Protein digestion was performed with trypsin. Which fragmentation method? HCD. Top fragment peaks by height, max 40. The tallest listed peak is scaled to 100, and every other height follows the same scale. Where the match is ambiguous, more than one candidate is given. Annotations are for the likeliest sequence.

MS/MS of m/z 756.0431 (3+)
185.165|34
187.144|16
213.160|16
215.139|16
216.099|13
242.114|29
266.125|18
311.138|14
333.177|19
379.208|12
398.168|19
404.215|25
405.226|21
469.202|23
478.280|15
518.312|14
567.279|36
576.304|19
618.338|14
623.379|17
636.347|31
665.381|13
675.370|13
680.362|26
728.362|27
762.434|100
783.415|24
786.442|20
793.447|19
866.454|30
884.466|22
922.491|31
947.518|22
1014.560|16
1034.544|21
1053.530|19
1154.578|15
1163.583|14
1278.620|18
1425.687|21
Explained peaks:
mz,ion
405.226,y3
518.312,y4
665.381,y5
762.434,y6
947.518,y8
1034.544,y9
1163.583,y10
1278.620,y11
1425.687,y12
242.114,b2
728.362,b7
311.138,b3-H2O
398.168,b4-H2O
469.202,b5-H2O
185.165,internal IV-CO
213.160,internal IV
216.099,internal QS
Match: [+42.0106]-AQSSAQLLFDESGQPFIVMR
Estimated confidence: 0.99
Calculated mass: 2265.1100 Da | Precursor mass error: -1.1 ppm | Share of listed intensity explained: 47% | Bond coverage: 11 of 19 | Precursor neutral mass: 2265.107 Da
Further peaks fit a co-eluting peptide: HQLVSAFTLNTMELIYAGEK/3 at m/z 755.73, with b2 266.125, y3 333.177, b3 379.208, y4 404.215, b4 478.280, y5 567.279, b6 636.347, y6 680.362, b7 783.415, y7 793.447, b8 884.466, y8 922.491, y9 1053.530, y10 1154.578